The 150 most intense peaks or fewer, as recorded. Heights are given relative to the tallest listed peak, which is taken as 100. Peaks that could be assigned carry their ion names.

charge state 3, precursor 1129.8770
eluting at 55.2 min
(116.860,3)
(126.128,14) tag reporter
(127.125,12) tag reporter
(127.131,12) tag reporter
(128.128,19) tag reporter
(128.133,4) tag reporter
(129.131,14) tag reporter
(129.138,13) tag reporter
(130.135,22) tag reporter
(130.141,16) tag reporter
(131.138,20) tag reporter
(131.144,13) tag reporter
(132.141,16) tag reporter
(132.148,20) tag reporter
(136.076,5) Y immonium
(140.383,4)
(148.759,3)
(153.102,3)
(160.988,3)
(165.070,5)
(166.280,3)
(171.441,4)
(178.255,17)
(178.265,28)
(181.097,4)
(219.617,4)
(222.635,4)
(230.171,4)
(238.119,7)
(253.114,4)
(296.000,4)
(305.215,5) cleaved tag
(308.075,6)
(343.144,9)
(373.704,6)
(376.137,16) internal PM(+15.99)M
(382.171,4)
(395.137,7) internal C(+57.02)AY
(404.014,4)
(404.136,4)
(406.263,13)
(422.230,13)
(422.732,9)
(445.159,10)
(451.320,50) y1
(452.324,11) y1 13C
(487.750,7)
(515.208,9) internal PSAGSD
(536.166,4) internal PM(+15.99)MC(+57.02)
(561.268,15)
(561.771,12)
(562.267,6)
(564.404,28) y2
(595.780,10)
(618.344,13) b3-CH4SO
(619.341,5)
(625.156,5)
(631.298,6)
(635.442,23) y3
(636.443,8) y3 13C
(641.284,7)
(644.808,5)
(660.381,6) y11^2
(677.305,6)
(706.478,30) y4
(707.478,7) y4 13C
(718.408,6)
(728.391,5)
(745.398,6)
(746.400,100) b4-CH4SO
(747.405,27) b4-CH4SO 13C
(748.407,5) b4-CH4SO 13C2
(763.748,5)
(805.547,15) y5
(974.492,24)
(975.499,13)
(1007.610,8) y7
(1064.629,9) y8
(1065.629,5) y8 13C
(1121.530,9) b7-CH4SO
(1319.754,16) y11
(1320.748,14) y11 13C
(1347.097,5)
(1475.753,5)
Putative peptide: (+304.21)-M(+15.99)TEQPM(+15.99)MC(+57.02)AYC(+57.02)VTEPSAGSDVAAIK(+304.21)
Confidence in the match: speculative, 35%
Close rivals: (+304.21)-M(+15.99)TEQPMM(+15.99)C(+57.02)AYC(+57.02)VTEPSAGSDVAAIK(+304.21) [speculative, 30%]; (+304.21)-MTEQPM(+15.99)M(+15.99)C(+57.02)AYC(+57.02)VTEPSAGSDVAAIK(+304.21) [speculative, 25%]
Too few site-determining ions to place the modification firmly.
Neutral mass: 3386.609 Da

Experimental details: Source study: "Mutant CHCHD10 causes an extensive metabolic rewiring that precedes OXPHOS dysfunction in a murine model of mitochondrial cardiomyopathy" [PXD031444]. The sample under study is from Mus musculus. Sample conditions: material: heart. Digestion of the proteins employed trypsin. Fragmentation: HCD; instrument: Orbitrap Fusion Lumos.